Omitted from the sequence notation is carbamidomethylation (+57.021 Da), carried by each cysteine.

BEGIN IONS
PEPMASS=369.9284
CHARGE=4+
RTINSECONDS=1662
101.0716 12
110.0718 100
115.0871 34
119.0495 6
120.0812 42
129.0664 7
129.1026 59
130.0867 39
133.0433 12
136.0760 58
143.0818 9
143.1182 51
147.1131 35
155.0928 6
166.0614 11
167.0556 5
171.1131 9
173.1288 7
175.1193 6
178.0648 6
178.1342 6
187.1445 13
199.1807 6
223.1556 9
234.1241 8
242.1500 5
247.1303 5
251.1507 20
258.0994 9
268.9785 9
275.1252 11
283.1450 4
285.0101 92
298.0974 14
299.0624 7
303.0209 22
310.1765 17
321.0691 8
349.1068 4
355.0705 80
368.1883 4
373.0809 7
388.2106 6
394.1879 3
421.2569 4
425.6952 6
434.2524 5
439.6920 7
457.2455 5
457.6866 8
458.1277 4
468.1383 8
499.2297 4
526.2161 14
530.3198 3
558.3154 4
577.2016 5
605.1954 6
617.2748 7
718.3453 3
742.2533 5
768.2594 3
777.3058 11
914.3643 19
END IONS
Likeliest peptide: AAGLLHHCCFYK
P(correct): 0.99
Competing matches: none found
Chemical formula: C66H97N19O16S2
Theoretical neutral mass: 1475.6802 Da
Explained intensity: 50%
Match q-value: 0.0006
Neutral mass: 1475.684 Da
Marked peaks:
110.0718  immonium H
115.0871  a2
120.0812  immonium F
129.1026  y1-18
130.0867  y1-17
133.0433  immonium C(cam)
136.0760  immonium Y
143.0818  b2
147.1131  y1
242.1500  internal AGL
310.1765  y2
388.2106  internal LHH
421.2569  internal GLLH
457.2455  y3
457.6866  y6^2
458.1277  internal HCC
468.1383  internal CCF
526.2161  y7^2
605.1954  internal HCCF
617.2748  y4
777.3058  y5
914.3643  y6

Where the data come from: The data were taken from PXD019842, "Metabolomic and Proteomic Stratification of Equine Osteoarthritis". Sample origin: Equus caballus. Sample details: material: synovial fluid; extract: native (no depletion). The peptides result from digestion with trypsin. The instrument used was Q Exactive.